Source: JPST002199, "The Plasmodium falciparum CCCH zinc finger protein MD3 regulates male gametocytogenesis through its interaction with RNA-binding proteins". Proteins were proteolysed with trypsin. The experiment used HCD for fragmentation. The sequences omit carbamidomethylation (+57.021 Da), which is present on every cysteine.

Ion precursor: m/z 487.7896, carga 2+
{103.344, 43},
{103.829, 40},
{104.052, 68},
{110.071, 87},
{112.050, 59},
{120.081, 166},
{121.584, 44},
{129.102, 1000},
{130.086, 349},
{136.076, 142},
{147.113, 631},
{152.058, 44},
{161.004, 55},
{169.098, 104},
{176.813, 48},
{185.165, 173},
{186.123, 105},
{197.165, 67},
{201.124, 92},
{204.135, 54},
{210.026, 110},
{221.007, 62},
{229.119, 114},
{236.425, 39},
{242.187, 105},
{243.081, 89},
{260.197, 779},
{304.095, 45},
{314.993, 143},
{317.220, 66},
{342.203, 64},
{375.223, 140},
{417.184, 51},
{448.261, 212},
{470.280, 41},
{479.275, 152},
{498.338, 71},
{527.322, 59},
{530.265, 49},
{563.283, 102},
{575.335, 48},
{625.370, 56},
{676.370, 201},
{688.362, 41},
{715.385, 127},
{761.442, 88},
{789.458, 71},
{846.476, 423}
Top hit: KGILDMGIK
Conf.: 99%
Mods: none; Mass error: +1.6 ppm; Bonds covered: 8 of 8
Labelled peaks:
{103.344, 43} = ?,
{103.829, 40} = ?,
{104.052, 68} = M immonium,
{110.071, 87} = ?,
{112.050, 59} = ?,
{120.081, 166} = ?,
{121.584, 44} = ?,
{129.102, 1000} = y1-H2O,
{130.086, 349} = y1-NH3,
{136.076, 142} = ?,
{147.113, 631} = y1,
{152.058, 44} = ?,
{161.004, 55} = ?,
{169.098, 104} = b2-NH3,
{176.813, 48} = ?,
{185.165, 173} = ?,
{186.123, 105} = b2,
{197.165, 67} = ?,
{201.124, 92} = int. LD-CO,
{204.135, 54} = ?,
{210.026, 110} = ?,
{221.007, 62} = ?,
{229.119, 114} = int. LD,
{236.425, 39} = ?,
{242.187, 105} = y2-H2O,
{243.081, 89} = ?,
{260.197, 779} = y2,
{304.095, 45} = int. DMG,
{314.993, 143} = ?,
{317.220, 66} = y3,
{342.203, 64} = int. ILD,
{375.223, 140} = ?,
{417.184, 51} = ?,
{448.261, 212} = y4,
{470.280, 41} = ?,
{479.275, 152} = precursor-NH3^2,
{498.338, 71} = ?,
{527.322, 59} = b5,
{530.265, 49} = ?,
{563.283, 102} = y5,
{575.335, 48} = ?,
{625.370, 56} = ?,
{676.370, 201} = y6,
{688.362, 41} = ?,
{715.385, 127} = b7,
{761.442, 88} = ?,
{789.458, 71} = y7,
{846.476, 423} = y8